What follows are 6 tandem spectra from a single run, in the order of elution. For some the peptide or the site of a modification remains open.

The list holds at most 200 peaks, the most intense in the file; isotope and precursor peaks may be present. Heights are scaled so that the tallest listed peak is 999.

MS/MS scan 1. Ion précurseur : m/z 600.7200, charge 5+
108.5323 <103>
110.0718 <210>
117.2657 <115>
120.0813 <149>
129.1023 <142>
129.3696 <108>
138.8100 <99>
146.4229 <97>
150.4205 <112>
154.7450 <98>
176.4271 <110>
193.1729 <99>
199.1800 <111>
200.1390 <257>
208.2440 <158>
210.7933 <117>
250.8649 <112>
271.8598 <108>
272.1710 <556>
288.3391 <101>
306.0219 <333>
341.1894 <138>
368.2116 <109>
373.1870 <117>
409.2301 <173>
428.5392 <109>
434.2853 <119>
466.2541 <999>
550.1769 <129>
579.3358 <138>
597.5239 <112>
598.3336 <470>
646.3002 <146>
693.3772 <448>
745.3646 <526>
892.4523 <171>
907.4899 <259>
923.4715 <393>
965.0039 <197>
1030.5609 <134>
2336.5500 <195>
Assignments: 110.0718: H immonium, 272.1710: y2, 373.1870: b6++, 409.2301: y3, 466.2541: y4, 579.3358: y5, 598.3336: b5, 693.3772: y6, 745.3646: b6, 923.4715: y8
First choice: VNRIDM[Oxidation]VNLDGSYRVTLITENLGHPR picked at isotope +1 (85%) or none of these (15%)
Theoretical neutral mass: 2997.5454 Da; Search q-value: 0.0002; Taxon: Homo sapiens

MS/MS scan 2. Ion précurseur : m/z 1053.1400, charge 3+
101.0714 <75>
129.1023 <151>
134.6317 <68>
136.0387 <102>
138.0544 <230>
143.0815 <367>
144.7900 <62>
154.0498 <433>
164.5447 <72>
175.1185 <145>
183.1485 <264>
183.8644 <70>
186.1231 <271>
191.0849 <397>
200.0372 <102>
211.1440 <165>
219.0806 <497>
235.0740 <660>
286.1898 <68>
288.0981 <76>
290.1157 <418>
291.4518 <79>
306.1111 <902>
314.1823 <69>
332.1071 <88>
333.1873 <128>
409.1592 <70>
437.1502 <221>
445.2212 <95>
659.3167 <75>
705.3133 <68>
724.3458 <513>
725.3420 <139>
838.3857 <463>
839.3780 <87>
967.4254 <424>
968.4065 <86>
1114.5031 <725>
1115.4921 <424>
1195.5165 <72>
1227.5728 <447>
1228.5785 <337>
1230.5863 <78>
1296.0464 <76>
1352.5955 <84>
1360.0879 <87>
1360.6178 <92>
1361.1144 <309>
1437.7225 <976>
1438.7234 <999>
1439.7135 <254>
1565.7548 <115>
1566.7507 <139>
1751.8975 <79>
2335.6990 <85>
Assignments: 101.0714: Q immonium, 175.1185: y1, 183.1485: internal-PI-CO, 186.1231: internal-GK, 191.0849: internal-M[Oxidation]A-CO, 211.1440: internal-PI, 219.0806: internal-M[Oxidation]A, 235.0740: b2, 288.0981: b3-H2O, 290.1157: internal-AMS, 306.1111: b3, 314.1823: internal-GKQ, 332.1071: internal-SED, 333.1873: y3, 409.1592: a4, 437.1502: b4, 445.2212: internal-MGKQ, 724.3458: y6, 838.3857: y7, 967.4254: y8, 1114.5031: y9, 1227.5728: y10, 1228.5785: y10 isotope, 1437.7225: y12, 1438.7234: y12 isotope, 1565.7548: y13, 1566.7507: y13 isotope
First choice: SM[Oxidation]AMSEDFVMEMGKQPIIFENPMYSAR picked at isotope +2 (40%) or SM[Oxidation]AMSEDFVMEMGKQ[Deamidated]PIIFENPMYSAR picked at isotope +1 (35%) or SMAM[Oxidation]SEDFVMEMGKQPIIFENPMYSAR picked at isotope +2 (10%) or none of these (15%)
Taxon: Homo sapiens

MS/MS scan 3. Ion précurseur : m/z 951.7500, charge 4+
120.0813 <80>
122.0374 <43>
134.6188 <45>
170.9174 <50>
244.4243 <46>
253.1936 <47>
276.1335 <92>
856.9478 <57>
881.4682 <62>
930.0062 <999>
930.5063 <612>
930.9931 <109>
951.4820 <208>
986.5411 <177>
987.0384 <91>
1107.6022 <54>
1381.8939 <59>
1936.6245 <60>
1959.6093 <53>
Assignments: 120.0813: F immonium, 276.1335: b2, 881.4682: y15++, 930.0062: y16++, 930.5063: y16++ isotope, 986.5411: y17++, 987.0384: y17++ isotope, 1107.6022: y19++
First choice: FQQLANISMSGNNLAEILPPALQDIKELQHDVQK picked at isotope +1 (30%) or FQQLANISMSGNN[Deamidated]LAEILPPALQDIKELQHDVQK (10%) or FQQLANISMSGN[Deamidated]NLAEILPPALQDIKELQHDVQK (10%) or FQQLAN[Deamidated]ISMSGNNLAEILPPALQDIKELQHDVQK (10%) or none of these (40%)

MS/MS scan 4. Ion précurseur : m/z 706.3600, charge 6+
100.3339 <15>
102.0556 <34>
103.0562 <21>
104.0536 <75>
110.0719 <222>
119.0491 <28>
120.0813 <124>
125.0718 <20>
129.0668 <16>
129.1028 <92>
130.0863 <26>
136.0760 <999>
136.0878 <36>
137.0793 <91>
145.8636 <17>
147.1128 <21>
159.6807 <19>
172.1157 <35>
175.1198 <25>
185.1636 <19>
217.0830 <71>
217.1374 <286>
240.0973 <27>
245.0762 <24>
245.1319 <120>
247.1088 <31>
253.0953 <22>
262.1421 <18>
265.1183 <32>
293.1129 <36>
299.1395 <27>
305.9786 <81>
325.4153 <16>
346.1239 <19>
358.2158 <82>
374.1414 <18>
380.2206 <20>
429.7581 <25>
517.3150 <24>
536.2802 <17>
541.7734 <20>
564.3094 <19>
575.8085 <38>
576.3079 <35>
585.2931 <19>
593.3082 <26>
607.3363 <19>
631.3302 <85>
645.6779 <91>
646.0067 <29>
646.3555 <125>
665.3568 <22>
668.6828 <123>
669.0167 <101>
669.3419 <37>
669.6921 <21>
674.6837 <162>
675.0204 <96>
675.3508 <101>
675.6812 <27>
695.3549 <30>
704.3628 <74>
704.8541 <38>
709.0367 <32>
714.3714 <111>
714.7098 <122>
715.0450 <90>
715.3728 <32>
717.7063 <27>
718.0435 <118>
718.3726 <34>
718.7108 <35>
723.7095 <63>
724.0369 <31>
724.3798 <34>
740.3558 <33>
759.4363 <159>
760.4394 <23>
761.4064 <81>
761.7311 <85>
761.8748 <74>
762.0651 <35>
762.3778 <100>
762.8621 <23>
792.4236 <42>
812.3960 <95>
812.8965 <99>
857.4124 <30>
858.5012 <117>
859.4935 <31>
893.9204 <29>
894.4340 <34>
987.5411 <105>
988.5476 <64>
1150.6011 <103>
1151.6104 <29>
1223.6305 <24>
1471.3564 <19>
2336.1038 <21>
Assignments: 102.0556: E immonium, 104.0536: M immonium, 110.0719: H immonium, 120.0813: F immonium, 129.1028: y1-H2O, 130.0863: y1-NH3, 136.0760: Y immonium, 137.0793: Y immonium isotope, 147.1128: y1, 217.0830: internal-TD, 217.1374: a2, 245.0762: internal-DE, 245.1319: b2, 247.1088: internal-YT-H2O, 253.0953: internal-HD, 262.1421: y2, 265.1183: internal-YT, 293.1129: internal-YE, 346.1239: internal-TDE, 358.2158: b3, 380.2206: y6++, 429.7581: y7++, 517.3150: y4, 575.8085: y9++, 576.3079: y9++ isotope, 607.3363: b16+++, 631.3302: y10-NH3++, 645.6779: b17+++, 646.0067: b17+++ isotope, 646.3555: y5, 674.6837: b18+++, 675.0204: b18+++ isotope, 675.3508: b18+++ 2nd isotope, 675.6812: b18+++ 3rd isotope, 695.3549: y11-H2O++, 704.3628: y11++, 723.7095: b19+++, 759.4363: y6, 760.4394: y6 isotope, 761.4064: b20+++, 761.8748: y12++, 762.3778: y12++ isotope, 792.4236: b14++, 812.3960: y13++, 812.8965: y13++ isotope, 858.5012: y7, 893.9204: y14++, 987.5411: y8, 988.5476: y8 isotope, 1150.6011: y9, 1151.6104: y9 isotope
First choice: MILVHQLSHPWGIAVHDSFLYYTDEQYEVIERVDK picked at isotope +2 (98%)
Theoretical neutral mass: 4230.0885 Da; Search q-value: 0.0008; Taxon: Homo sapiens

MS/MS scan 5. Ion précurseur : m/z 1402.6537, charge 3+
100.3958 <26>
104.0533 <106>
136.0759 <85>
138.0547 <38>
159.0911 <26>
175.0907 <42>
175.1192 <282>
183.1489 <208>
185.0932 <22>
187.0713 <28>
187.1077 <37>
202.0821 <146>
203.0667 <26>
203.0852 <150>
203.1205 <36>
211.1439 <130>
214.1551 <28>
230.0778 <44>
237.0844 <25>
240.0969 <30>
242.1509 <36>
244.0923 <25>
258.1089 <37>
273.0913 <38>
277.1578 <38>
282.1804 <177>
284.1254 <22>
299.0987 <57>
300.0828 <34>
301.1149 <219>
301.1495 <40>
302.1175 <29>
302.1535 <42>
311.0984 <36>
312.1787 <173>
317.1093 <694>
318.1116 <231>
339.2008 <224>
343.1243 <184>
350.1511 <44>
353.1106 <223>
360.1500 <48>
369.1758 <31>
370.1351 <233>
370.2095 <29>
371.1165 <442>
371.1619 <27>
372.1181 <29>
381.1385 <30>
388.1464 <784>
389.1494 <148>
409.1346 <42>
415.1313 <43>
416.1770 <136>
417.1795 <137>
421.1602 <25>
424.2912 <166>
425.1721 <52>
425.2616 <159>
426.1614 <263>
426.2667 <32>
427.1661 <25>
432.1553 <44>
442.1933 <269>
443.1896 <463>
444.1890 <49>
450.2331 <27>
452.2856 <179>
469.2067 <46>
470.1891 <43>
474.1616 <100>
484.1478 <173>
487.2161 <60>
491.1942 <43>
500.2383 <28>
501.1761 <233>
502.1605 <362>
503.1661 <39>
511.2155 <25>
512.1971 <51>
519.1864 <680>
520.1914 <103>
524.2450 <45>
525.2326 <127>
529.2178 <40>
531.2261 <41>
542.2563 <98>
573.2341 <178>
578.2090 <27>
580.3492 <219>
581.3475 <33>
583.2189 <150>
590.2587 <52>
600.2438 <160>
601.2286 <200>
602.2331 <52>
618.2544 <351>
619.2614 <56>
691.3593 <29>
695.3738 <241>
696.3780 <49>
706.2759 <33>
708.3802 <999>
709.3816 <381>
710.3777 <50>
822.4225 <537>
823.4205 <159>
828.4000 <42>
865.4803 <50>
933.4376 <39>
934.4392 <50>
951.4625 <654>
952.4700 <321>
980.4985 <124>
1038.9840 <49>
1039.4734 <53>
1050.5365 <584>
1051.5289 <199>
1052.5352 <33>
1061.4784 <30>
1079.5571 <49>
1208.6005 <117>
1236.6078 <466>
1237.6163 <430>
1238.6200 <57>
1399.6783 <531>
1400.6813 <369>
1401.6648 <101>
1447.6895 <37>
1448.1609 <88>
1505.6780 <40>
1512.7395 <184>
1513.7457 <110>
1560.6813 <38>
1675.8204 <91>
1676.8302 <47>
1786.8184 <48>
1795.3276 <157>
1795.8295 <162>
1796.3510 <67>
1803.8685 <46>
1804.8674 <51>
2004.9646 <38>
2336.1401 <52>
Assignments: 104.0533: M immonium, 136.0759: Y immonium, 159.0911: W immonium, 175.0907: internal-AM-CO, 175.1192: y1, 183.1489: internal-PI-CO, 187.0713: internal-DA, 202.0821: b2, 203.0852: internal-AM, 211.1439: internal-PI, 214.1551: internal-IQ-CO, 230.0778: internal-ND, 240.0969: internal-EQ-H2O, 242.1509: internal-IQ, 244.0923: internal-QN[Deamidated], 258.1089: internal-EQ, 282.1804: internal-PIA, 284.1254: internal-PGE, 299.0987: b3-H2O, 300.0828: b3-NH3, 301.1149: internal-NDA, 302.1175: internal-NDA isotope, 302.1535: internal-AMV, 312.1787: y2, 317.1093: b3, 318.1116: internal-DAM, 339.2008: internal-PIAG, 350.1511: internal-YW, 360.1500: a4, 370.1351: b4-H2O, 370.2095: internal-AGIQ, 371.1165: b4-NH3, 372.1181: b4-NH3 isotope, 388.1464: b4, 389.1494: b4 isotope, 417.1795: internal-DAMV, 425.2616: y3, 426.2667: y3 isotope, 432.1553: internal-NDAM, 452.2856: internal-PIAGI, 491.1942: a5, 501.1761: b5-H2O, 502.1605: b5-NH3, 503.1661: b5-NH3 isotope, 519.1864: b5, 520.1914: b5 isotope, 580.3492: internal-PIAGIQ, 581.3475: internal-PIAGIQ isotope, 590.2587: a6, 600.2438: b6-H2O, 601.2286: b6-NH3, 602.2331: b6-NH3 isotope, 618.2544: b6, 619.2614: b6 isotope, 691.3593: y6-NH3, 708.3802: y6, 709.3816: y6 isotope, 822.4225: y7, 823.4205: y7 isotope, 828.4000: b8, 934.4392: y8-NH3, 951.4625: y8, 952.4700: y8 isotope, 1050.5365: y9, 1236.6078: y10, 1237.6163: y10 isotope, 1238.6200: y10 2nd isotope, 1399.6783: y11, 1400.6813: y11 isotope, 1560.6813: y26-NH3++, 1675.8204: y13, 1676.8302: y13 isotope, 1803.8685: y14, 1804.8674: y14 isotope
First choice: SNDAMVPIAGIQN[Deamidated]GLDVEFDDAEQYIYWVENPGEIHR (60%) or SNDAMVPIAGIQNGLDVEFDDAEQYIYWVENPGEIHR picked at isotope +1 (15%) or SNDAMVPIAGIQNGLDVEFDDAEQ[Deamidated]YIYWVENPGEIHR (5%) or none of these (20%)
Taxon: Homo sapiens

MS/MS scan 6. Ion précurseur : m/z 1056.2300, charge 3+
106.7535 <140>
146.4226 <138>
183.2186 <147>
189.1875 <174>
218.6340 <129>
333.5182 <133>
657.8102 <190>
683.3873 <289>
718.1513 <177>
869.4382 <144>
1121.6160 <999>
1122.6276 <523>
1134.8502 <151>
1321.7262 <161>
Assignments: 683.3873: y6, 1121.6160: y10, 1122.6276: y10 isotope, 1321.7262: y12
First choice: NGFHSLVIDVTM[Oxidation]ALDTLSLPVLEPLNPSR picked at isotope +2 (35%) or N[Deamidated]GFHSLVIDVTM[Oxidation]ALDTLSLPVLEPLNPSR picked at isotope +1 (25%) or none of these (40%)

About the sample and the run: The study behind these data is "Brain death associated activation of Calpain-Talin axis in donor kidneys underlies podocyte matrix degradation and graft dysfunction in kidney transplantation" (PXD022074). Taxon: Homo sapiens. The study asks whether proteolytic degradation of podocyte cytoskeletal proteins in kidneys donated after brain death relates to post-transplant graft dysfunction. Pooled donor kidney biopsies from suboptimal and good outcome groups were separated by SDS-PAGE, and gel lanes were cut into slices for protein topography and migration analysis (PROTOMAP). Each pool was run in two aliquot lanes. Digestion enzyme: trypsin. Tandem mass spectra were obtained on Q Exactive HF.